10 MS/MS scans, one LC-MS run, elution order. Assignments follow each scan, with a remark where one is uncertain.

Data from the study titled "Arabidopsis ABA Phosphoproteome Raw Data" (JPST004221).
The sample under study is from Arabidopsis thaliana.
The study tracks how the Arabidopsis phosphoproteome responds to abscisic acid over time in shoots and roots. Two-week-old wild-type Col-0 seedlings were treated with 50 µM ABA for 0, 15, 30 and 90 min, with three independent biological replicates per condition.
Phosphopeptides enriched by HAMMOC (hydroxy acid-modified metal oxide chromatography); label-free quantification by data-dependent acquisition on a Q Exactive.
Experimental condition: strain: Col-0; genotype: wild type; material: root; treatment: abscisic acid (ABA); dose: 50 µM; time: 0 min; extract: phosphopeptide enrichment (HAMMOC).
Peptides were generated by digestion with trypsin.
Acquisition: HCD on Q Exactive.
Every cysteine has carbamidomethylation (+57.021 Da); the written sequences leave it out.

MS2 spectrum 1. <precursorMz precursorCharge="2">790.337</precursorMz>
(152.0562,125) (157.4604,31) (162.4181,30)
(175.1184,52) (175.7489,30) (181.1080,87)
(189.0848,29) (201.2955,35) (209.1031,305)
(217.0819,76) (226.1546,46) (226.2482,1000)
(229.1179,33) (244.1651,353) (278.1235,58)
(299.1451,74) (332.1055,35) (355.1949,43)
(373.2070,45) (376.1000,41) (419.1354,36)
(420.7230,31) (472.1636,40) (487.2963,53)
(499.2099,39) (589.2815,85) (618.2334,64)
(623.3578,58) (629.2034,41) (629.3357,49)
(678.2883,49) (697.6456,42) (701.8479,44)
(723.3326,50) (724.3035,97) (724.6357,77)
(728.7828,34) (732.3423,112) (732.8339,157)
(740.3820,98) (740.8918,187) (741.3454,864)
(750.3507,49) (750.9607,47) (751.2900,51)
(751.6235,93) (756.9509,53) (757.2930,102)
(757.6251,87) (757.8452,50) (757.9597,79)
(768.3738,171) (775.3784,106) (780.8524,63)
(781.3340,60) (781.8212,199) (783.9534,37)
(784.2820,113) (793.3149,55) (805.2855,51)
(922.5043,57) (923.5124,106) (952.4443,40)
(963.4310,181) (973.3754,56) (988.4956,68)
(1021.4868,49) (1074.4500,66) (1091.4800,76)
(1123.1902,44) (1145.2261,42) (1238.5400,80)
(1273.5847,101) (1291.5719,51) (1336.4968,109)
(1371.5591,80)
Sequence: HAS(ph)SENVSVSEEPK [strong]; HASS(ph)ENVSVSEEPK [very weak]
Calculated monoisotopic mass: 1578.6563 Da
Order not shown by the fragments: H1-A2, S4-E5, N6-V7, S8-V9, S10-E11, P13-K14
Assignments, assuming the first: [(741.3454, "prec-H3PO4++"), (244.1651, "y2"), (209.1031, "b2"), (781.8212, "prec-NH3++"), (1336.4968, "b12"), (775.3784, "y7"), (1273.5847, "y12-H3PO4"), (181.1080, "a2"), (589.2815, "y5"), (1371.5591, "y12"), (988.4956, "y9"), (781.3340, "prec-H2O++"), (278.1235, "b3-H3PO4"), (973.3754, "b9-H2O"), (805.2855, "b7"), (226.1546, "y2-H2O"), (373.2070, "y3"), (355.1949, "y3-H2O"), (376.1000, "b3")]

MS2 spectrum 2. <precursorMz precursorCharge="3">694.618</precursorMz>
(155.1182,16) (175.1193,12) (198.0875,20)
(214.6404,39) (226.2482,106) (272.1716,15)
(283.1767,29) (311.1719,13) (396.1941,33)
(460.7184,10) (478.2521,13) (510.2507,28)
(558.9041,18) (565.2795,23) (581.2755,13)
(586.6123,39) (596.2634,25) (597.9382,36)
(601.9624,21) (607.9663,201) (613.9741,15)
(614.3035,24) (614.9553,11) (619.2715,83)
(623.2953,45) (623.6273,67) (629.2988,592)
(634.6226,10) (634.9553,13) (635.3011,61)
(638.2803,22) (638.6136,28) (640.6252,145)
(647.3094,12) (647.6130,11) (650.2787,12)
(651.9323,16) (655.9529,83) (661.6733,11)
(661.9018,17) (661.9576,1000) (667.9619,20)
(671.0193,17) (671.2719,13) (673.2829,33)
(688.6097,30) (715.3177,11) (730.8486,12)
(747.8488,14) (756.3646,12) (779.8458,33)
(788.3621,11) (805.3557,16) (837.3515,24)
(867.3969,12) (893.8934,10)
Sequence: AGS(ph)IDESRS(ph)VESM(ox)ERPR [weak]; AGS(ph)IDES(ph)RSVESM(ox)ERPR [weak]
Assignments, assuming the first: [(661.9576, "prec-H3PO4+++"), (214.6404, "y3++"), (779.8458, "y12++"), (673.2829, "prec-CH4SO+++"), (396.1941, "y6++"), (688.6097, "prec-H2O+++"), (510.2507, "y8++"), (596.2634, "y14+++"), (837.3515, "y13++"), (198.0875, "b3-H3PO4"), (651.9323, "y15+++"), (805.3557, "y13-CH4SO++"), (272.1716, "y2"), (311.1719, "b4-H3PO4"), (478.2521, "y8-CH4SO++"), (175.1193, "y1"), (730.8486, "y12-H3PO4++"), (715.3177, "y11++"), (788.3621, "y13-H3PO4++"), (460.7184, "y7++"), (893.8934, "y14++")]

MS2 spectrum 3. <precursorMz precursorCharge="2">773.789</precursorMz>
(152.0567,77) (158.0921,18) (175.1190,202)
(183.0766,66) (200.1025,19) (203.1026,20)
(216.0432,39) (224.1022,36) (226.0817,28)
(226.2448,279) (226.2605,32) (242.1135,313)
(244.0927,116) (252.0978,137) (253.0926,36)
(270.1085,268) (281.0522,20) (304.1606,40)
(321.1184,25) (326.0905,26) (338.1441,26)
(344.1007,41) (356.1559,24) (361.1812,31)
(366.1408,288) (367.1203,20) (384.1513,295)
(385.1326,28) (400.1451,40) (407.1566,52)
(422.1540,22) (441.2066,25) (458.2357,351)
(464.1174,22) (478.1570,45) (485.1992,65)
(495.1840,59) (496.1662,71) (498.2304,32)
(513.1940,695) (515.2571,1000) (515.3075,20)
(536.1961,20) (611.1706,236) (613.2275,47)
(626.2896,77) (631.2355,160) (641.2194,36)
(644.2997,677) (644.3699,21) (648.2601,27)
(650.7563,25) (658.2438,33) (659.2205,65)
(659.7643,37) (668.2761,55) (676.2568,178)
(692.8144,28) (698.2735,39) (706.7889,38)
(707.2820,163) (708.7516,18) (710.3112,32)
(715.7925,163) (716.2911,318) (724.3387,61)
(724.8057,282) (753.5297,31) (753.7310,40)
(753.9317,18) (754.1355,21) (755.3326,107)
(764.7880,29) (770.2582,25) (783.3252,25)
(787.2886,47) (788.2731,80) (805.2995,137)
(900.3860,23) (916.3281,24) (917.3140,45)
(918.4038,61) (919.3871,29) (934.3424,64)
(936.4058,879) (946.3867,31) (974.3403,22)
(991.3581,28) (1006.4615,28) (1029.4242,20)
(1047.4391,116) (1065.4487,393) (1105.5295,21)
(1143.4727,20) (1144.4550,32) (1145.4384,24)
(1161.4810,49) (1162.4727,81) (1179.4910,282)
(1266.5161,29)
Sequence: (ac)-AS(ph)SNEYEEGPGER [very strong]
Calculated monoisotopic mass: 1545.5621 Da
Order not shown by the fragments: A1-S2, Y6-E7
Assignments: [(515.2571, "y5"), (936.4058, "y8"), (513.1940, "b5-H3PO4"), (644.2997, "y6"), (1065.4487, "y9"), (458.2357, "y4"), (384.1513, "b4-H3PO4"), (1179.4910, "y10"), (724.8057, "prec-H3PO4++"), (270.1085, "b3-H3PO4"), (611.1706, "b5"), (175.1190, "y1"), (676.2568, "b6-H3PO4"), (805.2995, "b7-H3PO4"), (244.0927, "NE internal"), (1047.4391, "y9-H2O"), (755.3326, "y7-H2O"), (1162.4727, "y10-NH3"), (626.2896, "y6-H2O"), (183.0766, "b2-H3PO4"), (934.3424, "b8-H3PO4"), (668.2761, "y12-H3PO4++"), (407.1566, "NEY internal"), (1161.4810, "y10-H2O"), (304.1606, "y2"), (498.2304, "y5-NH3"), (361.1812, "y3"), (764.7880, "prec-H2O++"), (919.3871, "y8-NH3"), (1266.5161, "y11"), (991.3581, "b9-H3PO4"), (226.0817, "NE-H2O internal"), (441.2066, "y4-NH3"), (1145.4384, "b11-H3PO4"), (464.1174, "b4-H2O"), (422.1540, "EYE internal"), (281.0522, "b2"), (536.1961, "NEYE internal"), (158.0921, "y1-NH3"), (708.7516, "y12-NH3++")]

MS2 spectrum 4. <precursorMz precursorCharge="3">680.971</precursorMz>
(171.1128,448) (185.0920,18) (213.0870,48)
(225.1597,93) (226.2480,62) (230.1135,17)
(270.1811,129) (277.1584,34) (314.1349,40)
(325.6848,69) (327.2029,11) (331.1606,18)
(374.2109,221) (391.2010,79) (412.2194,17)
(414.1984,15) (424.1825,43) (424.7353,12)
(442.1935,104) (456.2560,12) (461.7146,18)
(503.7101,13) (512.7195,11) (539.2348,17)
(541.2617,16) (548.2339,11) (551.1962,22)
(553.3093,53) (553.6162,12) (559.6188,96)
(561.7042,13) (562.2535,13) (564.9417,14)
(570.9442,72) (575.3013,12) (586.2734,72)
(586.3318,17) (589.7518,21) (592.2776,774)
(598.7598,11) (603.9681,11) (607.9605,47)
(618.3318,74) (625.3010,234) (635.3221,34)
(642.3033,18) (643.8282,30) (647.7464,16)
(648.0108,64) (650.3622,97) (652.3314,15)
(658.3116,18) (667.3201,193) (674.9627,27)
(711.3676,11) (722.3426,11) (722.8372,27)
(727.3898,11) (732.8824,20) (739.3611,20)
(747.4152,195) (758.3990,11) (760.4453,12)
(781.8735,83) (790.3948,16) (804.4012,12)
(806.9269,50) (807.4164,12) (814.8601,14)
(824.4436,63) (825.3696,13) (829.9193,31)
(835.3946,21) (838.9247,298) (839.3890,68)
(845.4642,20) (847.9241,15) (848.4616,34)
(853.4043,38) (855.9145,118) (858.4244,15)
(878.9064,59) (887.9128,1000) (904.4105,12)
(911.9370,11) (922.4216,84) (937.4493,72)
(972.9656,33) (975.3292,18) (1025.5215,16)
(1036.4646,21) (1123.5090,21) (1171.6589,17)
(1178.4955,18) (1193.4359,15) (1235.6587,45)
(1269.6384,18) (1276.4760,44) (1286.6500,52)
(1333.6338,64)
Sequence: GRSS(ph)T(ph)PTQFATPPPPPSR [very weak]; GRS(ph)ST(ph)PTQFATPPPPPSR [very weak]; GRS(ph)S(ph)TPTQFATPPPPPSR [very weak]; GRSST(ph)PT(ph)QFATPPPPPSR [very weak]
Assignments, assuming the first: [(374.2109, "y7++"), (747.4152, "y7"), (650.3622, "y6"), (325.6848, "y6++"), (553.3093, "y5"), (1276.4760, "b11-H2O"), (277.1584, "y5++"), (848.4616, "y8"), (674.9627, "prec-H2O+++"), (551.1962, "b5-H3PO4"), (975.3292, "b8"), (647.7464, "b11++"), (1193.4359, "b10"), (561.7042, "b9++"), (456.2560, "y4"), (424.7353, "y8++"), (512.7195, "b9-H3PO4++"), (598.7598, "b11-H3PO4++"), (548.2339, "b10-H3PO4++")]

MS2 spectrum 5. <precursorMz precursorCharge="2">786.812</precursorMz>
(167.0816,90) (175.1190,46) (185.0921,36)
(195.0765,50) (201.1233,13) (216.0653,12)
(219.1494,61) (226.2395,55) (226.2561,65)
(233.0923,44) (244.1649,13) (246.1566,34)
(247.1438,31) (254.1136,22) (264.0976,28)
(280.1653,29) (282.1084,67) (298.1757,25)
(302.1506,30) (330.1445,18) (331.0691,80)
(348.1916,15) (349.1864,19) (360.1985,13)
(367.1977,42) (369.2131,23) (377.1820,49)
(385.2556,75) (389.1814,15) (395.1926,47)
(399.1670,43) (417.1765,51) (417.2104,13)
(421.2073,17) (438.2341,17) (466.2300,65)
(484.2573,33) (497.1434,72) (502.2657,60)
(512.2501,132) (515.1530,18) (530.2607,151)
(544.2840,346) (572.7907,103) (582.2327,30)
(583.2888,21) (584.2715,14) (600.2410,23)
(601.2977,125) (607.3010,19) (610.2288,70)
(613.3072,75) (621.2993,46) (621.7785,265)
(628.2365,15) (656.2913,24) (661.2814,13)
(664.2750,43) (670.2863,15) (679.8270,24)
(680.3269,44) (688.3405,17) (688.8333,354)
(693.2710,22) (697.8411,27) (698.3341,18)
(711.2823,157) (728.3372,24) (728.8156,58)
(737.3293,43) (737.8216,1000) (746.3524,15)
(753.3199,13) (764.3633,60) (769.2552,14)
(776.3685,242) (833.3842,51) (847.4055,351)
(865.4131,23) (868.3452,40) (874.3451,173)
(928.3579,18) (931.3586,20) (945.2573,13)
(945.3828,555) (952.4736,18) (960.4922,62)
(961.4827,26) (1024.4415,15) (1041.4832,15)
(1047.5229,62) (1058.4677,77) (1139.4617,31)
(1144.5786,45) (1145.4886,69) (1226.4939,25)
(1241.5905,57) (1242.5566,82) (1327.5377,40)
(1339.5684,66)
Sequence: YS(ph)PSIAYS(ph)PSNAR [very strong]
Calculated monoisotopic mass: 1571.6059 Da
Order not shown by the fragments: Y1-S2, P9-S10
Assignments: [(737.8216, "prec-H3PO4++"), (945.3828, "y8"), (847.4055, "y8-H3PO4"), (544.2840, "y5"), (621.7785, "y11++"), (776.3685, "y7-H3PO4"), (874.3451, "y7"), (711.2823, "y6"), (530.2607, "b5-H3PO4"), (601.2977, "b6-H3PO4"), (572.7907, "y11-H3PO4++"), (167.0816, "PS-H2O internal"), (1242.5566, "y11"), (331.0691, "b2"), (1058.4677, "y9"), (613.3072, "y6-H3PO4"), (497.1434, "b4-H2O"), (610.2288, "b5-H2O"), (1145.4886, "y10"), (960.4922, "y9-H3PO4"), (1047.5229, "y10-H3PO4"), (764.3633, "b7-H3PO4"), (417.1765, "b4-H3PO4"), (175.1190, "y1"), (1144.5786, "y11-H3PO4"), (233.0923, "b2-H3PO4"), (185.0921, "PS internal"), (246.1566, "y2"), (280.1653, "PSI-H2O internal"), (298.1757, "PSI internal"), (656.2913, "y12-H3PO4++"), (600.2410, "a5"), (369.2131, "PSIA internal"), (693.2710, "y6-H2O"), (931.3586, "b8-H3PO4"), (330.1445, "b3-H3PO4"), (928.3579, "y8-NH3"), (515.1530, "b4"), (628.2365, "b5"), (348.1916, "IAY internal"), (201.1233, "SI internal"), (360.1985, "y3")]

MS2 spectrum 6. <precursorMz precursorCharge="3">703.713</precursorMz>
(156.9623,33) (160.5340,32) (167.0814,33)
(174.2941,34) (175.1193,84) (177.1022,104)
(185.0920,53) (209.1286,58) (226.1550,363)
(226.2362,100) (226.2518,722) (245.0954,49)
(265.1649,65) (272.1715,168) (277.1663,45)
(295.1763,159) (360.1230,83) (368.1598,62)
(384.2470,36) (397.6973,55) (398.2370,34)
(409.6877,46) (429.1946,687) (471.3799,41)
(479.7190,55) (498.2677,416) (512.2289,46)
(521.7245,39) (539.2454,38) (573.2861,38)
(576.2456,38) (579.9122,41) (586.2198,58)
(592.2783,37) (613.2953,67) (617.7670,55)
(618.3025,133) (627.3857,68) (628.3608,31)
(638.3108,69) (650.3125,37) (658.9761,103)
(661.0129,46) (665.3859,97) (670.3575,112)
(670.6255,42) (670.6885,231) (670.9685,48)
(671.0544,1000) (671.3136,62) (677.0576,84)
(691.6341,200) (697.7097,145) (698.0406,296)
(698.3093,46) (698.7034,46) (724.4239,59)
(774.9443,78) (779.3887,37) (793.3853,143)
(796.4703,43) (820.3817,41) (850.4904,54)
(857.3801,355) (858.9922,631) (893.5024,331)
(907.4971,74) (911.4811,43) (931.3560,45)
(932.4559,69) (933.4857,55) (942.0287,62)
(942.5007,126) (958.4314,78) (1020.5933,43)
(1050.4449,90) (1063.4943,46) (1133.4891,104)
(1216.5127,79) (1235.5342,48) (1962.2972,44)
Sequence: KPS(ph)PATAVTRPQPPELALR [very strong]
Calculated monoisotopic mass: 2108.1143 Da
Order not shown by the fragments: P4-A5, A7-R10, P11-Q12, P13-A17
Assignments: [(671.0544, "prec-H3PO4+++"), (858.9922, "y16++"), (226.1550, "b2"), (893.5024, "y17-H3PO4++"), (698.0406, "prec-NH3+++"), (295.1763, "b3-H3PO4"), (697.7097, "prec-H2O+++"), (942.5007, "y17++"), (175.1193, "y1"), (774.9443, "y14++"), (942.0287, "y18-H3PO4++"), (724.4239, "y13++"), (209.1286, "b2-NH3"), (933.4857, "y17-H2O++"), (850.4904, "y16-NH3++"), (661.0129, "y18+++"), (1020.5933, "y9"), (911.4811, "b17++"), (398.2370, "y7++")]

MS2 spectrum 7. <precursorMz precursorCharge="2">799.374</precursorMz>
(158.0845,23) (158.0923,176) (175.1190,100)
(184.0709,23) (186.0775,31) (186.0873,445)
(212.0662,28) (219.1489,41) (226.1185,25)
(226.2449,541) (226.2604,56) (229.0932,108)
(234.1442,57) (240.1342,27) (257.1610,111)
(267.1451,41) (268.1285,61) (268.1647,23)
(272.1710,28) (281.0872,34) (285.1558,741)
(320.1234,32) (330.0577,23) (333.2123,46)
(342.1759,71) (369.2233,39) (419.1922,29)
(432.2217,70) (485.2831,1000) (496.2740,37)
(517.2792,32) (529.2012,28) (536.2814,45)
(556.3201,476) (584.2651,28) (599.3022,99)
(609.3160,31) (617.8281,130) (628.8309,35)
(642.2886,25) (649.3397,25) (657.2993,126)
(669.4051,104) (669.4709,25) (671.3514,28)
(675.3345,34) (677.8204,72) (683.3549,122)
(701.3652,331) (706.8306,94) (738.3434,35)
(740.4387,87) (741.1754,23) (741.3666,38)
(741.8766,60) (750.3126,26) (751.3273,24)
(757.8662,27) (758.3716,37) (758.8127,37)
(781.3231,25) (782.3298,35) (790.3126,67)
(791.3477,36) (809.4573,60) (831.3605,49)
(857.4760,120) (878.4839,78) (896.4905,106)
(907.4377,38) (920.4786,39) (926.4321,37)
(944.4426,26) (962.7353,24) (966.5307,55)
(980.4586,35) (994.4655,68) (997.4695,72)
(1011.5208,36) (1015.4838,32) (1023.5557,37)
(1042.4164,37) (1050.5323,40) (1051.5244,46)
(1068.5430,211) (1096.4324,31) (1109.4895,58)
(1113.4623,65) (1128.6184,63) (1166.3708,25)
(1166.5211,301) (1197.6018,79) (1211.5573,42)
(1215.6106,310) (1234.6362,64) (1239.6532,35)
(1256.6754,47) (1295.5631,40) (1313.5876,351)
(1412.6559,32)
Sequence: NAVFGDSS(ph)ALAPGGVR [very strong]
Calculated monoisotopic mass: 1596.7297 Da
Order not shown by the fragments: N1-A2, P12-V15
Assignments: [(485.2831, "y5"), (285.1558, "b3"), (556.3201, "y6"), (186.0873, "b2"), (1313.5876, "y13"), (1215.6106, "y13-H3PO4"), (1166.5211, "y12"), (1068.5430, "y12-H3PO4"), (158.0923, "a2"), (657.2993, "y13++"), (257.1610, "a3"), (896.4905, "y10-H3PO4"), (669.4051, "y7"), (175.1190, "y1"), (706.8306, "y14++"), (740.4387, "y8"), (432.2217, "b4"), (994.4655, "y10"), (1113.4623, "b11"), (268.1285, "b3-NH3"), (809.4573, "y9-H3PO4"), (1109.4895, "y11"), (831.3605, "b9-H3PO4"), (267.1451, "b3-H2O"), (907.4377, "y9"), (1042.4164, "b10"), (1011.5208, "y11-H3PO4"), (320.1234, "FGD internal"), (1015.4838, "b11-H3PO4"), (1412.6559, "y14"), (1096.4324, "b11-NH3"), (419.1922, "VFGD internal"), (944.4426, "b10-H3PO4"), (226.1185, "APG internal")]
Apparently also in the isolation window: NNIQGTIPSELGNLK, 2+, precursor 799.43. Ions: b2 229.0932, b3 342.1759, y8 857.4760, y11 1128.6184, y12 1256.6754

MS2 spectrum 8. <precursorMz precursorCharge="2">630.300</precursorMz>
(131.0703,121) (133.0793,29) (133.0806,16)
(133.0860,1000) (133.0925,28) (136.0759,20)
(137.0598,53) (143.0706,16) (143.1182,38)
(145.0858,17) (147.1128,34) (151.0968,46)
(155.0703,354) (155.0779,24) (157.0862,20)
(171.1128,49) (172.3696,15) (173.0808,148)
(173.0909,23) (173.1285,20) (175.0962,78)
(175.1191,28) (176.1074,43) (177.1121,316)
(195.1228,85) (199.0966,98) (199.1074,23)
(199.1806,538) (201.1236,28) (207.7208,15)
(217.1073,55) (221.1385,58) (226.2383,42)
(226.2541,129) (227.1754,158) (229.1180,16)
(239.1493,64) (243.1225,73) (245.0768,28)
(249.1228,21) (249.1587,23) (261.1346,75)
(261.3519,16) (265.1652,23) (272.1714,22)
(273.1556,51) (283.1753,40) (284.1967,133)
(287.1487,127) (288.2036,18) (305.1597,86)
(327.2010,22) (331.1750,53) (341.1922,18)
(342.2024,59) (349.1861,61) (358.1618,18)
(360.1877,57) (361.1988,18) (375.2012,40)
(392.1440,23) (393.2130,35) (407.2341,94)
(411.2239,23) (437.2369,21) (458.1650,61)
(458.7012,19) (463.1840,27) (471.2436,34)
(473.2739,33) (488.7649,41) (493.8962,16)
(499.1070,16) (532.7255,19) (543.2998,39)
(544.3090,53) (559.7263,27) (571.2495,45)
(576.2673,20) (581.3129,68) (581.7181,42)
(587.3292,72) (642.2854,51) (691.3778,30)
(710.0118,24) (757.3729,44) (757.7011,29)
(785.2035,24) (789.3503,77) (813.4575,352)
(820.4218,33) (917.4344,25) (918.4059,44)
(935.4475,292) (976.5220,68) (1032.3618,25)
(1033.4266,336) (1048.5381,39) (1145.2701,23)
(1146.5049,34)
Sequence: LIDEFALSGS(ph)K [strong]; LIDEFALS(ph)GSK [very weak]
Calculated monoisotopic mass: 1258.5846 Da
Order not shown by the fragments: S8-S10
Assignments, assuming the first: [(199.1806, "a2"), (1033.4266, "y9"), (935.4475, "y9-H3PO4"), (227.1754, "b2"), (789.3503, "y7"), (581.3129, "prec-H3PO4++"), (458.1650, "y4"), (342.2024, "b3"), (360.1877, "y4-H3PO4"), (544.3090, "y6-H3PO4"), (273.1556, "y3-H3PO4"), (642.2854, "y6"), (571.2495, "y5"), (1048.5381, "y10-H3PO4"), (147.1128, "y1"), (1146.5049, "y10"), (471.2436, "b4"), (820.4218, "y8-H3PO4"), (473.2739, "y5-H3PO4"), (691.3778, "y7-H3PO4"), (463.1840, "DEFA internal"), (392.1440, "DEF internal"), (358.1618, "IDE internal")]

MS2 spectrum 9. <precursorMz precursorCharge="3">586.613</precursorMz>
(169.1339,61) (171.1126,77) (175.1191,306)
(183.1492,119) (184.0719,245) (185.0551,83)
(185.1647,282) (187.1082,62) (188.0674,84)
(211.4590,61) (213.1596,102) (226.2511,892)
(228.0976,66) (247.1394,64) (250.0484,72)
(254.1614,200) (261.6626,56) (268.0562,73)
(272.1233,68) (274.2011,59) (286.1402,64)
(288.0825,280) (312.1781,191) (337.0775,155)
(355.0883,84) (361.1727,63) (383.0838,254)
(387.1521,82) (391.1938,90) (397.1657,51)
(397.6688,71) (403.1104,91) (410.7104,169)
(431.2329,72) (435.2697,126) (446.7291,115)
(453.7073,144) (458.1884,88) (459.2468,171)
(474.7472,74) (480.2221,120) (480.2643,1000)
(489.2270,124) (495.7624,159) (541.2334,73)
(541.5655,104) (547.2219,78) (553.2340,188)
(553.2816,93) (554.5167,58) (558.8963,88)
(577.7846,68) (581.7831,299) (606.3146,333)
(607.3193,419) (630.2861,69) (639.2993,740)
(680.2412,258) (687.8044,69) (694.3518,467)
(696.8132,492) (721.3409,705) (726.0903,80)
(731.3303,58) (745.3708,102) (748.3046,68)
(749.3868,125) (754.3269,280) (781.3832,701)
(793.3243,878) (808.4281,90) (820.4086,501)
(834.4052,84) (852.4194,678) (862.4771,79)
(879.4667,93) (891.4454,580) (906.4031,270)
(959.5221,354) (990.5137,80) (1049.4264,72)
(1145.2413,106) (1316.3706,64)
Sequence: RPS(ph)SGDLLASSGDFLR [weak]; RPSS(ph)GDLLASSGDFLR [weak]
Assignments, assuming the first: [(793.3243, "b7"), (781.3832, "y7"), (852.4194, "y8"), (694.3518, "y6"), (607.3193, "y5"), (175.1191, "y1"), (906.4031, "b8"), (680.2412, "b6"), (254.1614, "b2"), (453.7073, "b8++"), (435.2697, "y3"), (489.2270, "b9++"), (480.2221, "b9-H2O++"), (879.4667, "b9-H3PO4"), (391.1938, "y7++"), (808.4281, "b8-H3PO4"), (834.4052, "y8-H2O"), (474.7472, "y9-NH3++"), (286.1402, "GDL internal"), (397.1657, "b7++")]

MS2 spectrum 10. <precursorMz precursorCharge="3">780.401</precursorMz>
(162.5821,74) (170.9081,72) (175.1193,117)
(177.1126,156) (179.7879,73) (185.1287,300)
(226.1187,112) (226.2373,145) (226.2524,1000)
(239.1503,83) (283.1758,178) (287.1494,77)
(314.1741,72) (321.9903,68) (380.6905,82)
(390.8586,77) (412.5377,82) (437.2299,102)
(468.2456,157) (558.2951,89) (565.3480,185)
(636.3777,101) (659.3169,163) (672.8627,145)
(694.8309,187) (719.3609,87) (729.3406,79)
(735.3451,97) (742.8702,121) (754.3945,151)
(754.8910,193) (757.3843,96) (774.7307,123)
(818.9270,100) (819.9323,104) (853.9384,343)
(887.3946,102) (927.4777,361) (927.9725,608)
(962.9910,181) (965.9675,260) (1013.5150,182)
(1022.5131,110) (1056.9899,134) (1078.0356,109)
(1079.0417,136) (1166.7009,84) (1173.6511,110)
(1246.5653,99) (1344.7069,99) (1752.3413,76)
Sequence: ALETAFAQYGDVIDSKIINDR [strong]
Calculated monoisotopic mass: 2338.1805 Da
Order not shown by the fragments: A1-L2, A7-Q8, G10-D20
Assignments: [(927.9725, "y16++ 13C"), (927.4777, "y16++"), (853.9384, "y15++"), (185.1287, "b2"), (754.8910, "y13++ 13C"), (1013.5150, "y18++"), (962.9910, "y17++"), (468.2456, "b5-H2O"), (754.3945, "y13++"), (672.8627, "y12++"), (774.7307, "prec-NH3+++"), (175.1193, "y1"), (1078.0356, "y19++"), (1344.7069, "y12"), (314.1741, "b3")]